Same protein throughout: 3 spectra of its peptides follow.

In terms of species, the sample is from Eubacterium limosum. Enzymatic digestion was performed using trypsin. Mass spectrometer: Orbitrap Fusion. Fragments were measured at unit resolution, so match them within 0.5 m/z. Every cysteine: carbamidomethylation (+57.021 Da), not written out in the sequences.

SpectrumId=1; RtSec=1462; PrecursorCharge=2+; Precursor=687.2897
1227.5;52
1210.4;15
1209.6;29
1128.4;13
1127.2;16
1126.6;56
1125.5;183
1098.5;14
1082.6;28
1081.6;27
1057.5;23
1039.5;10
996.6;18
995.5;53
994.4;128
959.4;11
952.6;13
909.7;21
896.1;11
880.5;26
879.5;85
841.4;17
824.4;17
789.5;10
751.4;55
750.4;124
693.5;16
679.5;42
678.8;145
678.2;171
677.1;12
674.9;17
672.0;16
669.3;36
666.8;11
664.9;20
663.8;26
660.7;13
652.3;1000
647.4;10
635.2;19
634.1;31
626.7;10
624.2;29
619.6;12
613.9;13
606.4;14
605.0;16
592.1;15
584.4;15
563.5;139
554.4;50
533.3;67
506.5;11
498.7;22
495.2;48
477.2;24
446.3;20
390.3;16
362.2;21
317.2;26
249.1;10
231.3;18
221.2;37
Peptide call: FTMDEGCSEAVK - confident, 99%
What each peak is: 221.2 -> a2; 317.2 -> y3; 362.2 -> b3-18; 477.2 -> b4-18; 495.2 -> b4; 533.3 -> y5; 554.4 -> y10-18^2+; 563.5 -> y10^2+; 624.2 -> b5; 678.2 -> precursor-18^2+; 750.4 -> y7; 751.4 -> y7 isotope; 879.5 -> y8; 880.5 -> y8 isotope; 994.4 -> y9; 995.5 -> y9 isotope; 1057.5 -> b9; 1125.5 -> y10; 1126.6 -> y10 isotope; 1227.5 -> b11

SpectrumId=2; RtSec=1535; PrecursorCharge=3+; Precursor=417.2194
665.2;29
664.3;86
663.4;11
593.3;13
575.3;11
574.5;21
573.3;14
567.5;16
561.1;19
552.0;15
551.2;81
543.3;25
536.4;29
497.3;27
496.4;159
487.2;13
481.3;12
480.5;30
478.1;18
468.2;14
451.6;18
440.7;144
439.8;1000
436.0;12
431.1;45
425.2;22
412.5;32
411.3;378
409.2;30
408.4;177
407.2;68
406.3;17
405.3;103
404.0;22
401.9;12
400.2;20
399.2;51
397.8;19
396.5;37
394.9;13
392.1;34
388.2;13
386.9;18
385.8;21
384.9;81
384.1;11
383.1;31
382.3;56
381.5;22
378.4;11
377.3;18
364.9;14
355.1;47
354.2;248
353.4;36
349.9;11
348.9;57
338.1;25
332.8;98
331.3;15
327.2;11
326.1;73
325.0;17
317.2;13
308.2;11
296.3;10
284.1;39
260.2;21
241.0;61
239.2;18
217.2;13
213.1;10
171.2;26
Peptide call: EELGREEFLK - confident, 99%
What each peak is: 241.0 -> b2-18; 260.2 -> y2; 354.2 -> b3-18; 355.1 -> b3-18 isotope; 407.2 -> y3; 439.8 -> y7^2+; 496.4 -> y8^2+; 536.4 -> y4

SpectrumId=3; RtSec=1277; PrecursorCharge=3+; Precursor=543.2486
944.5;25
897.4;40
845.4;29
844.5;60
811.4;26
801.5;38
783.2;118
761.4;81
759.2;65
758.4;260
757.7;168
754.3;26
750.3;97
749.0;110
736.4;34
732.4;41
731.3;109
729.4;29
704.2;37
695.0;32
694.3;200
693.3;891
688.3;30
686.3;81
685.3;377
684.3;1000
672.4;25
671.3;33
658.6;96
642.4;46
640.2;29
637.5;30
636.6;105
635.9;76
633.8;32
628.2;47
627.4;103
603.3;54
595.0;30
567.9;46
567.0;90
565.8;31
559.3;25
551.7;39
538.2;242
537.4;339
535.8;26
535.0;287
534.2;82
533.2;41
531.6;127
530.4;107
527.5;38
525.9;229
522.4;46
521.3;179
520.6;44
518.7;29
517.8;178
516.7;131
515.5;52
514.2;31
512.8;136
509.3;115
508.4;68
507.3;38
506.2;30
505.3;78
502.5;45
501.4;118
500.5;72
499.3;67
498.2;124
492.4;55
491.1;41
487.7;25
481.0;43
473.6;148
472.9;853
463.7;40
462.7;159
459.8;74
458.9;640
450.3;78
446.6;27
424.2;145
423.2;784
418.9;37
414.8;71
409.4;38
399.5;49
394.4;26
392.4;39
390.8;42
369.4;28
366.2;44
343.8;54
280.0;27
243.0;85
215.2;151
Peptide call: IEDHVHNVGECYR - confident, 99%
What each peak is: 215.2 -> a2; 243.0 -> b2; 423.2 -> b7^2+; 462.7 -> y11^3+; 472.9 -> b8^2+; 498.2 -> y3; 501.4 -> b9^2+; 517.8 -> y8^2+; 537.4 -> precursor-18^3+; 627.4 -> y4; 628.2 -> y4 isotope; 684.3 -> y5; 685.3 -> y5 isotope; 693.3 -> y11^2+; 731.3 -> b6; 732.4 -> b6 isotope; 749.0 -> y12-18^2+; 783.2 -> y6; 897.4 -> y7; 944.5 -> b8

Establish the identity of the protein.
Valine--tRNA ligase (valS, A0A6N3GAX4).

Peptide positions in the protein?
EELGREEFLK (107-116), FTMDEGCSEAVK (147-158), IEDHVHNVGECYR (337-349).

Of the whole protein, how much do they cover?
Coverage: 35 of 882 residues, 4%.